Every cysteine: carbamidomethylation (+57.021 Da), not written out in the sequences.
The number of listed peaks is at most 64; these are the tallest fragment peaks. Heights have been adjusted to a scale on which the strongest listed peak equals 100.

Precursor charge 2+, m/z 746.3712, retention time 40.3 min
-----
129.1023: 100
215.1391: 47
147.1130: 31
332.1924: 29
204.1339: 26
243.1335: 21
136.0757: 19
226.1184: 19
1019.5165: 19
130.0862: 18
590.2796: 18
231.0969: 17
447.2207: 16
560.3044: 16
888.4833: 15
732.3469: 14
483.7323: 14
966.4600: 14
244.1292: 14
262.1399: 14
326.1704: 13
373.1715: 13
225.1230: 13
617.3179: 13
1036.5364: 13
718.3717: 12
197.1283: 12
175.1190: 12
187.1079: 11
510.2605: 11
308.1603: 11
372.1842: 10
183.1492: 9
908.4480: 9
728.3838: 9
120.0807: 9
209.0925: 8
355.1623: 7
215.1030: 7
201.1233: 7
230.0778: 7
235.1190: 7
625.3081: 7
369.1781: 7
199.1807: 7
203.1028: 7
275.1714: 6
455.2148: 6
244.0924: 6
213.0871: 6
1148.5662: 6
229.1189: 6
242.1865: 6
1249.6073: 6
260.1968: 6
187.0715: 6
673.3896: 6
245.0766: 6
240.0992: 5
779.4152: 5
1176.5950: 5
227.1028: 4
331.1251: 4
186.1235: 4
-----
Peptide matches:
1. ELTEMGLKAEQDK: near certain
Modified residues: none
Formula: C62H106N16O24S
Calculated mass: 1490.7287 Da
Protein match: Peptidase T (pepT, Q73P74)
Location: 40-52
Taxon: Treponema denticola
Measured neutral mass: 1490.728 Da
Residues whose order the peaks leave open: E1-L2, G6-L7, A9-Q11
What each peak is:
y(1): 147.1130
y(2): 262.1399
y(5): 590.2796
y(6): 718.3717
y(8): 888.4833
y(9): 1019.5165
y(9)^2: 510.2605
y(10): 1148.5662
y(11): 1249.6073
y(11)^2: 625.3081
b(2): 243.1335
y(1)-18: 129.1023
y(1)-17: 130.0862
y(2)-18: 244.1292
y(3)-18: 372.1842
y(3)-17: 373.1715
b(2)-18: 225.1230
b(3)-18: 326.1704
b(4)-18: 455.2148
a(2): 215.1391

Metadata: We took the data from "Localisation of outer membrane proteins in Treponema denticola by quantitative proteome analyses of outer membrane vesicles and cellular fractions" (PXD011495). The biological source of the sample is Treponema denticola ATCC 35405. The sample: strain: ATCC 35405. Digestion protease: trypsin. Instrument: Q Exactive.